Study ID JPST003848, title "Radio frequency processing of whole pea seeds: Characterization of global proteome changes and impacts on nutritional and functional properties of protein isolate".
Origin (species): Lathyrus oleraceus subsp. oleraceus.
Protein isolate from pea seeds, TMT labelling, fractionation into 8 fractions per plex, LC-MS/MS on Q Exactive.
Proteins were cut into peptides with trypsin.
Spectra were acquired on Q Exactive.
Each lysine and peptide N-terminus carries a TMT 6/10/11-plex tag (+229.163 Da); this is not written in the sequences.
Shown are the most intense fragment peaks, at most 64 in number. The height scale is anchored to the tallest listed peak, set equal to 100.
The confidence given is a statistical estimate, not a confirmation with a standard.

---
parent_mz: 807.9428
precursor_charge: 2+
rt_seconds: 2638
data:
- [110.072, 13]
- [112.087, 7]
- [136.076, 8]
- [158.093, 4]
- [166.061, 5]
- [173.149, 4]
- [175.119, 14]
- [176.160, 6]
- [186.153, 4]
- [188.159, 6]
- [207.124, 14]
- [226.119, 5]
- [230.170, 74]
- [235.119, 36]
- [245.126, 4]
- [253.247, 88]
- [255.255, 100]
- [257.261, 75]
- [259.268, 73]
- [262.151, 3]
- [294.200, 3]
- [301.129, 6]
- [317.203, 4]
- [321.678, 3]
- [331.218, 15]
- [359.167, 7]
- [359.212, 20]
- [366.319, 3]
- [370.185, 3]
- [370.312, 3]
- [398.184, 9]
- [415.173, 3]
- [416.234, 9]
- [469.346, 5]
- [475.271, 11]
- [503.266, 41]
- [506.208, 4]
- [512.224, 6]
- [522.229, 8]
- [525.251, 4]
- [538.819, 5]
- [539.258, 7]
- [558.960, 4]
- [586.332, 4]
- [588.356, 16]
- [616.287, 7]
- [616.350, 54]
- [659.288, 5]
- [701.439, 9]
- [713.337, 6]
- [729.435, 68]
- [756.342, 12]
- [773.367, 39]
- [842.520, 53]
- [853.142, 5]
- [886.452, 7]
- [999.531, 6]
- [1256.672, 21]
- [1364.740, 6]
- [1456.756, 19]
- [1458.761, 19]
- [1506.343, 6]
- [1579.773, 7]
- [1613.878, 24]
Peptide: EGSLLLPHYNSR
Certainty: tentative, 50%
Runners-up: EGSILLPHYNSR - tentative, 50%
The I/L forms fit the peaks equally well.
Measured neutral mass: 1613.871 Da
Fragment matches (top candidate):
mz,ion
110.072,imm(H)
112.087,imm(R-NH3)
136.076,imm(Y)
158.093,y1-NH3
175.119,y1
230.170,tag ion
245.126,y2-NH3
262.151,y2
331.218,a1
359.167,y3-NH3
359.212,b1
398.184,internal PHY
415.173,internal HYN
416.234,b2
475.271,a3
503.266,b3
512.224,internal PHYN
522.229,y4-NH3
538.819,b8(2+)
539.258,y4
588.356,a4
616.350,b4
659.288,y5-NH3
701.439,a5
729.435,b5
756.342,y6-NH3
773.367,y6
842.520,b6
886.452,y7
999.531,y8
1256.672,y11